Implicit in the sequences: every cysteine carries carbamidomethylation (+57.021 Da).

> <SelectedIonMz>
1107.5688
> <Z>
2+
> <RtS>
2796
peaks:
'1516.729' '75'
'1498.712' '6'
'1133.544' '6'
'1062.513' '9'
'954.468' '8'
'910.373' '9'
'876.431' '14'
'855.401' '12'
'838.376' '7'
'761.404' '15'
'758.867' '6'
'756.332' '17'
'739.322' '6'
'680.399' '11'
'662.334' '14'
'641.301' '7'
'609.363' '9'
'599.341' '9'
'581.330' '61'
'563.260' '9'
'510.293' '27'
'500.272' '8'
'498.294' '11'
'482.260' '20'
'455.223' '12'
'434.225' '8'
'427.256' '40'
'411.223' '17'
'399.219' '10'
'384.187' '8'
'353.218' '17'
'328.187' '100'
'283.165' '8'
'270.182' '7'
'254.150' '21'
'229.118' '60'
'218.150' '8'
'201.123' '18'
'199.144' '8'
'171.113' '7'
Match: DLVVATVPTANAWDVVESEAK
How sure: firm
Could also be: -
Precursor error: +0.7 ppm | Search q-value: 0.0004 | Precursor neutral mass: 2213.123 Da | Order not fixed by the main ion series: D1-L2, P8-N11, V16-E17, S18-E19, A20-K21
Matched peaks:
| m/z | ion |
|---|---|
| 218.15 | y2+ |
| 434.23 | y4+ |
| 662.33 | y6+ |
| 761.40 | y7+ |
| 876.43 | y8+ |
| 1062.51 | y9+ |
| 1133.54 | y10+ |
| 1516.73 | y14+ |
| 758.87 | y14++ |
| 229.12 | b2+ |
| 328.19 | b3+ |
| 427.26 | b4+ |
| 498.29 | b5+ |
| 599.34 | b6+ |
| 1498.71 | y14-H2O+ |
| 581.33 | b6-H2O+ |
| 680.40 | b7-H2O+ |
| 201.12 | a2+ |
| 171.11 | internal VA |
| 199.14 | internal VV |
| 270.18 | internal VVA |
| 384.19 | internal PTAN |
| 455.22 | internal PTANA |
| 641.30 | internal PTANAW |

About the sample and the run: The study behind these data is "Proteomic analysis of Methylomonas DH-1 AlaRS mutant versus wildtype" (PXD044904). Source species: Methylomonas sp. Sample conditions: strain: DH-1; material: cells; medium: nitrate mineral salts medium with 20% methane. Proteins were subjected to digestion with trypsin. Peptides were fragmented with HCD and the spectra were recorded on Q Exactive Plus.